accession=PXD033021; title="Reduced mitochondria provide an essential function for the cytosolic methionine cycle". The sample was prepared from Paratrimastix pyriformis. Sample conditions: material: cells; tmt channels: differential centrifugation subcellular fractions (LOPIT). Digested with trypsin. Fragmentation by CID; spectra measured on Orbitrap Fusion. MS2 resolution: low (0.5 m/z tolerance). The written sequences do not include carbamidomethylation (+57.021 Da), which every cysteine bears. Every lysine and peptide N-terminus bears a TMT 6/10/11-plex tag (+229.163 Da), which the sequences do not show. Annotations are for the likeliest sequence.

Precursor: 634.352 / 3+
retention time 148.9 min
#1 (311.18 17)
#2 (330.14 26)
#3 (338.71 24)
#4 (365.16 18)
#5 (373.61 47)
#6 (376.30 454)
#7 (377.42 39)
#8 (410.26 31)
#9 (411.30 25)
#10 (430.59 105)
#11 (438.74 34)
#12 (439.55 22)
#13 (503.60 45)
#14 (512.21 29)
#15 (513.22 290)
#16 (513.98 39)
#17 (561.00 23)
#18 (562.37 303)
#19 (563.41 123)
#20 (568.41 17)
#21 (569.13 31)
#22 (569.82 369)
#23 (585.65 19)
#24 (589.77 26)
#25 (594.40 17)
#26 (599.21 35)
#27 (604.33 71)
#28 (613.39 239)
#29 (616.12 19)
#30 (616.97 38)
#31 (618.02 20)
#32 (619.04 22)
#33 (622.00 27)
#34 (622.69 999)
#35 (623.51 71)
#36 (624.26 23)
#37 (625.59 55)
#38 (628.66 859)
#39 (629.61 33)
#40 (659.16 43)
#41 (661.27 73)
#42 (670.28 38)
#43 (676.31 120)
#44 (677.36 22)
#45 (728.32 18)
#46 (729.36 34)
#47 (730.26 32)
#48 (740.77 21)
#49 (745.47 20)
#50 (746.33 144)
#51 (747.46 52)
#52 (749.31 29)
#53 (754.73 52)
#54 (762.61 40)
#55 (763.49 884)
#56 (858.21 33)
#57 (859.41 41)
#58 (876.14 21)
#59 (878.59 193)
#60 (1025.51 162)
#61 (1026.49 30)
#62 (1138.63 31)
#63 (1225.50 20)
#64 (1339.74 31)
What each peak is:
  376.30 y1 +K
  562.37 y2 +W
  676.31 y3 +N
  338.71 y3 2+
  763.49 y4 +S
  438.74 y5 2+ +L
  878.59 b6
  1025.51 b7 +F
  513.22 b7 2+
  1138.63 b8 +L
  569.82 b8 2+
  613.39 b9 2+ +S
  1339.74 b10 +N
  745.47 y4-H2O
  729.36 b5-H2O
  430.59 b6-H2O 2+
  604.33 b9-H2O 2+
  628.66 prec-H2O 3+
  377.42 y1 iso1
  677.36 y3 iso1
  1026.49 b7 iso1
Best hit: YGLPSMFLSNWK [secure]
Mods: only the fixed ones
Chemical formula: C85[13C]8H139N17[15N]2O21S
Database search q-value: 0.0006
Protein: Carbohydrate-binding family 6 protein (PAPYR_5416, A0ABQ8UME9)
Residues: 22-33
Species: Paratrimastix pyriformis
Order not fixed by the main ion series: Y1-M6